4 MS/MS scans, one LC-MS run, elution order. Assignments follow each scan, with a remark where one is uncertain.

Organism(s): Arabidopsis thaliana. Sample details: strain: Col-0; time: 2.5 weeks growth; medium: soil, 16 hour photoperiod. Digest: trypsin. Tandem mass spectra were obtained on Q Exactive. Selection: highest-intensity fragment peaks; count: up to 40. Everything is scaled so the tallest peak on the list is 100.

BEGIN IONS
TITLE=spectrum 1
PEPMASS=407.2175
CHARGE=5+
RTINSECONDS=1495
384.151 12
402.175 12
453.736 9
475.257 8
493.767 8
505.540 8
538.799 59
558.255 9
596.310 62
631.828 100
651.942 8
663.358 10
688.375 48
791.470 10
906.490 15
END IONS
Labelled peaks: y6 (663.358), y8 +DK (906.490), y8²⁺ (453.736), y10²⁺ +GI (538.799), y11²⁺ +D (596.310), y12²⁺ +A (631.828), y13²⁺ +I (688.375), b6 (558.255), b4-H2O (384.151)
Hits:
1. EGQSVGVIADGIDKN[-17.0265]GKPHK | 0.35

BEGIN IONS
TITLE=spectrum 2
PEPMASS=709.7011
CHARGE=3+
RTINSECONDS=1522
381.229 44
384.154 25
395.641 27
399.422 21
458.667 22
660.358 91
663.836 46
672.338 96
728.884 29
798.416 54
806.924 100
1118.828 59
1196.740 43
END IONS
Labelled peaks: y3 +PHK (381.229), y12²⁺ (672.338), y13²⁺ +I (728.884), y15²⁺ +GV (806.924), y15-NH3²⁺ (798.416), b4-H2O (384.154)
Hits:
1. EGQSIGVIPEGIDKNGKPHK, carrying an aluminium ion in place of three protons (+23.958 Da) at an undetermined site | 0.40

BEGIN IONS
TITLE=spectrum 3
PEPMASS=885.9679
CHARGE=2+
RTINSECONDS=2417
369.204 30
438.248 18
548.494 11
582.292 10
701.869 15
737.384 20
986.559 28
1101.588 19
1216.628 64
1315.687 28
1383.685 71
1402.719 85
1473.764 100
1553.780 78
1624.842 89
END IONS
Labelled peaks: y9 (986.559), y10 +D (1101.588), y11 +D (1216.628), y12 +V (1315.687), y13 +S (1402.719), y13²⁺ (701.869), y14 +A (1473.764), y14²⁺ (737.384), b13 (1383.685), b15 +VA (1553.780), b16 +A (1624.842)
Hits:
1. [+27.9949]-GLVASVDDLERAEVAAK | 0.70

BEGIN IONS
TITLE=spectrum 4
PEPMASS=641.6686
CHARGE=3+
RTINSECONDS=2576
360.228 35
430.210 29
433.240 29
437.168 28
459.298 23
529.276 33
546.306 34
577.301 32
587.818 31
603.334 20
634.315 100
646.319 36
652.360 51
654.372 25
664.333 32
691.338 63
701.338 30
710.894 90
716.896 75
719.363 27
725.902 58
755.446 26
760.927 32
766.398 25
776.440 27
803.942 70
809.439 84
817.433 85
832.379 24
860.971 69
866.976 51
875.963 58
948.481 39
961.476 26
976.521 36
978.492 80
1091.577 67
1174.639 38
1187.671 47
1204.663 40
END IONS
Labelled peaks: none made
Hits: no peptide assigned